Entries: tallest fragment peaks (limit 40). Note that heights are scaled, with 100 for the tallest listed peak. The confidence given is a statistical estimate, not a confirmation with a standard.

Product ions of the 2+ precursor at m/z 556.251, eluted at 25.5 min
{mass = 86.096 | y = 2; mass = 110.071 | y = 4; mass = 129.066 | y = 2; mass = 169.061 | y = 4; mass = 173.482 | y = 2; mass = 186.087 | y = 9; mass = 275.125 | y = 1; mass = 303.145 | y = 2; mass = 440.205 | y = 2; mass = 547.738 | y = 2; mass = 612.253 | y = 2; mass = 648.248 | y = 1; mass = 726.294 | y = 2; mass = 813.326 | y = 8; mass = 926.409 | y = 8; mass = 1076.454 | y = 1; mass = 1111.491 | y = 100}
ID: GQLSNGDHHF (0.99)
Chemical formula: C47H66N16O16 | Backbone bonds with an ion: 6 of 9 | From protein: YTH domain-containing family protein 1 (YTHDF1, Q9BYJ9) | Position in protein: 90-99 | Taxon: Homo sapiens | Observed mass: 1110.487 Da | Residues the ladder does not order: G1-Q2, G6-D7, H9-F10
Peak annotations:
immonium L/I 86.096
immonium H 110.071
b(2)-NH3 169.061
b(2) 186.087
y(2) 303.145
y(3) 440.205
prec-NH3 2+ 547.738
y(5) 612.253
y(6) 726.294
y(7) 813.326
y(8) 926.409
prec 1111.491

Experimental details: The sample under study is from Homo sapiens. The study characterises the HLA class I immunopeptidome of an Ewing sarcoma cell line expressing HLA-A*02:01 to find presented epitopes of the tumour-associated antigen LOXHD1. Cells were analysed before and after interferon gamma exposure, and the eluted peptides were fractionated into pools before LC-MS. Sample details: run type: fraction series; strain: SK-N-MC expressing HLA-A*02:01; material: cells; health: Ewing sarcoma; treatment: untreated; extract: HLA class I peptides (bb7.2 immunoprecipitation); fraction: 2. Digestion: none; peptides measured without protease treatment. The experiment used Orbitrap Fusion as its mass spectrometer.